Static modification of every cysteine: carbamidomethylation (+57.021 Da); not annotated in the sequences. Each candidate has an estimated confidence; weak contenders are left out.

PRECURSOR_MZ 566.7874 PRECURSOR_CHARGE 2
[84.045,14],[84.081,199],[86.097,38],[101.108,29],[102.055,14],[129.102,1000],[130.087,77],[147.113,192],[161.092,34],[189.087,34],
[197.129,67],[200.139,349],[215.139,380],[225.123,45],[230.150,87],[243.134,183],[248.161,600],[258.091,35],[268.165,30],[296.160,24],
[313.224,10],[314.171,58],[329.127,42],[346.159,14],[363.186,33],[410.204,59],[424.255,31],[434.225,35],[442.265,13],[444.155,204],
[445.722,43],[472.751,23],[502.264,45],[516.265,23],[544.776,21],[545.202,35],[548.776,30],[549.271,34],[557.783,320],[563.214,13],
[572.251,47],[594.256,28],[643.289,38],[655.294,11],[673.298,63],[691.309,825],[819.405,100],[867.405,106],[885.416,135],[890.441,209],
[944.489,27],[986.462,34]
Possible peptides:
- ELAKPCADTK [99%]
PTMs: only the fixed ones | Elemental formula: C47H81N13O17S | Calculated mass: 1131.5594 Da | Precursor mass error: +0.7 ppm | Intensity explained: 93% | Cleavages seen: 9 of 9 | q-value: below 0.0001 | Order taken from the database: none
Fragment assignments:
147.113  y1+
248.161  y2+
363.186  y3+
434.225  y4+
594.256  y5+
691.309  y6+
346.159  y6++
819.405  y7+
410.204  y7++
890.441  y8+
445.722  y8++
502.264  y9++
243.134  b2+
314.171  b3+
442.265  b4+
885.416  b8+
986.462  b9+
129.102  y1-H2O+
130.087  y1-NH3+
230.150  y2-H2O+
673.298  y6-H2O+
225.123  b2-H2O+
296.160  b3-H2O+
424.255  b4-H2O+
867.405  b8-H2O+
102.055  a1+
215.139  a2+
557.783  p-H2O++
200.139  int(AK)
258.091  int(PC)
313.224  int(LAK)
329.127  int(PCA)
444.155  int(PCAD)
545.202  int(PCADT)
84.045  imm(E-H2O)
84.081  imm(K-NH3)
86.097  imm(L/I)
101.108  imm(K)

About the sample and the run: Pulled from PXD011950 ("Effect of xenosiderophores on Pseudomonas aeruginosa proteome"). The sample was taken from Pseudomonas aeruginosa PAO1. Sample conditions: strain: PAO1; material: cell lysate; medium: iron-starvation medium. Enzyme: trypsin. Which instrument? Q Exactive.